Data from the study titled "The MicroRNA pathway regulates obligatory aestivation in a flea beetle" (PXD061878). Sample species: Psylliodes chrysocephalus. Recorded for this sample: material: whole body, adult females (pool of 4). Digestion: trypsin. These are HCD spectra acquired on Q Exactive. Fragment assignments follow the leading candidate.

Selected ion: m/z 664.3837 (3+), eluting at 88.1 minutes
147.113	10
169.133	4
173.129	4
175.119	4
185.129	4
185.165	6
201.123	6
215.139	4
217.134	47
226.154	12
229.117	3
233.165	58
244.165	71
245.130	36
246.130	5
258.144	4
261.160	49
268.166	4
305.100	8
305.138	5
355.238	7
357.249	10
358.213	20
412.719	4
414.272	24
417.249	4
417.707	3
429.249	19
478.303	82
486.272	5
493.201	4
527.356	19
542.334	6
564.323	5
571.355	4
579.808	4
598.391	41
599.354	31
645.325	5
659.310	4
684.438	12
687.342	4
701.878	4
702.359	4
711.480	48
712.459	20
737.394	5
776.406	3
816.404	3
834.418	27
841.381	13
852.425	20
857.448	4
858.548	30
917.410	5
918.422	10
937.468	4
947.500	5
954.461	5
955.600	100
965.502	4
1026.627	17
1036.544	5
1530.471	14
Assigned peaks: y1 (147.113) | int(SL-CO) (173.129) | int(LA) (185.129) | int(SL) (201.123) | int(PF-CO) (217.134) | y2-H2O (226.154) | a2 (233.165) | y2 (244.165) | int(PF) (245.130) | int(GSL) (258.144) | b2 (261.160) | int(GLP) (268.166) | y3 (357.249) | int(PFL) (358.213) | y4 (414.272) | b4 (417.249) | int(LAPF) (429.249) | y9²⁺ (478.303) | y5 (527.356) | int(PFLAL) (542.334) | b5 (564.323) | y6 (598.391) | int(PFLALG) (599.354) | y7 (711.480) | b9-H2O (834.418) | b9 (852.425) | y8 (858.548) | b10-H2O (947.500) | y9 (955.600) | b10 (965.502) | y10 (1026.627) | b11 (1036.544)
Assignment: FLVGFSGGSLAPFLALGLPK
Reliability: 0.75
Runners-up: nothing close
Measured neutral mass: 1990.129 Da